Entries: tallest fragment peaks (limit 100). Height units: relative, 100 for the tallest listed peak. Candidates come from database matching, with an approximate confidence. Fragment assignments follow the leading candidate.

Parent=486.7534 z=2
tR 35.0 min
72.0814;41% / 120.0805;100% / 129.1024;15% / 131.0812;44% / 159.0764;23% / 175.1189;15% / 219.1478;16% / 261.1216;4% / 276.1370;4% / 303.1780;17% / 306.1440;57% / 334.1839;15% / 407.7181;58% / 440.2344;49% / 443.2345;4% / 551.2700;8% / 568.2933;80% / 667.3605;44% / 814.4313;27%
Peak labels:
m/z 72.08: imm(V)
m/z 120.08: imm(F)
m/z 131.08: a2
m/z 159.08: b2
m/z 175.12: y1
m/z 276.14: y5-NH3++
m/z 303.18: y3
m/z 306.14: b3
m/z 334.18: y6++
m/z 407.72: y7++
m/z 440.23: y4
m/z 443.23: y8++
m/z 551.27: y5-NH3
m/z 568.29: y5
m/z 667.36: y6
m/z 814.43: y7
ID: SAFVQHAGR
Assignment confidence: near certain
Modified residues: none; Monoisotopic mass: 971.4937 Da; Error: -1.5 ppm; Cleavages seen: 7 of 8; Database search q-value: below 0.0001; Measured neutral mass: 971.492 Da; Order not shown by the fragments: A7-G8

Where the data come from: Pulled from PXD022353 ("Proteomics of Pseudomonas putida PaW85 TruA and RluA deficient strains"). The analysed material came from Pseudomonas putida KT2440. Experimental condition: strain: PaW85 (KT2440 isogenic); material: whole cells; genotype: truA deletion; medium: M9 glucose + casamino acids; time: mid-log phase. The proteins underwent trypsin digestion. Run on LTQ Orbitrap XL.